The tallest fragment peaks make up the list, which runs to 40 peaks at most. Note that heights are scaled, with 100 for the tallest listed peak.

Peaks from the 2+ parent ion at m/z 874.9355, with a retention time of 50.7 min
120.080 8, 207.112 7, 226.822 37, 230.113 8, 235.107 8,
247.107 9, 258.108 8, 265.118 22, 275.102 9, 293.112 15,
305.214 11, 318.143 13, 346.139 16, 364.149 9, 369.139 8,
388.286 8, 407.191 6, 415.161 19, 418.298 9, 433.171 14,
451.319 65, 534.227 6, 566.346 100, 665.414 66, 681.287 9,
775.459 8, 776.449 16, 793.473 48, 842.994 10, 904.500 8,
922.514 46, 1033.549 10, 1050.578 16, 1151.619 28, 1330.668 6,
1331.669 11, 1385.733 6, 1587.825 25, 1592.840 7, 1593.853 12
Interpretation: EYASFTQEQVDK(+304.21) - almost certain, 99%
Share of listed intensity explained: 75%
Backbone bonds with an ion: 9 of 11
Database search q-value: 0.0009
Residues the ladder does not order: E1-Y2, S4-F5
Fragment ions: 566.346 = y2; 665.414 = y3; 451.319 = y1; 793.473 = y4; 922.514 = y5; 1151.619 = y7; 265.118 = a2; 346.139 = b3-H2O; 1050.578 = y6; 776.449 = y4-NH3; 293.112 = b2; 433.171 = b4-H2O; 305.214 = intact tag; 1033.549 = y6-NH3; 681.287 = b6-H2O; 275.102 = b2-H2O; 364.149 = b3; 230.113 = TQ internal; 258.108 = QE internal; 775.459 = y4-H2O; 904.500 = y5-H2O; 120.080 = immonium F; 235.107 = YA internal; 207.112 = YA-CO internal; 407.191 = ASFT internal

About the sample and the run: Proteins were proteolysed with trypsin. Instrument used: Orbitrap Fusion Lumos.